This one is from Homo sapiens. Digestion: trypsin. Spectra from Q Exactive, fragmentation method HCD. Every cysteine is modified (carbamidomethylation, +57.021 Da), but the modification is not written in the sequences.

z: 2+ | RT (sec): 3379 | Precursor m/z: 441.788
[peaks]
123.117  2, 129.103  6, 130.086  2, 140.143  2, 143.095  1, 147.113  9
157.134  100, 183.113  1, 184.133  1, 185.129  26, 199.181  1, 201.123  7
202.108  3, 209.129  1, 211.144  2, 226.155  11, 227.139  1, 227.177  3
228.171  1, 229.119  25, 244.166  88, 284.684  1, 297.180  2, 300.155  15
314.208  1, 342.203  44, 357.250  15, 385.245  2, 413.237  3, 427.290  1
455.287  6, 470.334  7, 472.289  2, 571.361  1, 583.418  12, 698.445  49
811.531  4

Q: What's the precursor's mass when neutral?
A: 881.561 Da, from (m/z − 1.00728) × 2.

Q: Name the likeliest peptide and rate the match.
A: ALDLLLPK, 99%

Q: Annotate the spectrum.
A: y1 +K (147.11), y2 +P (244.17), y3 +L (357.25), y4 +L (470.33), y5 +L (583.42), y6 +D (698.45), y7 +L (811.53), b2 +AL (185.13), b3 +D (300.16), b4 +L (413.24), y1-H2O (129.10), y1-NH3 (130.09), y2-H2O (226.16), y2-NH3 (227.14), a2 (157.13), a4 (385.25), LL-CO internal (199.18), LD-CO internal (201.12), LP internal (211.14), LL internal (227.18), LD internal (229.12), LDL internal (342.20), LDLL internal (455.29)

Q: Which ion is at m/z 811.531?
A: The ion y7 gives the peak at m/z 811.531; it corresponds to the last 7 residues (LDLLLPK), charge 1+.

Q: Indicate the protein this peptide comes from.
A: Adenylosuccinate lyase (ADSL, P30566), residues 127 to 134.

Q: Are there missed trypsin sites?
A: Zero.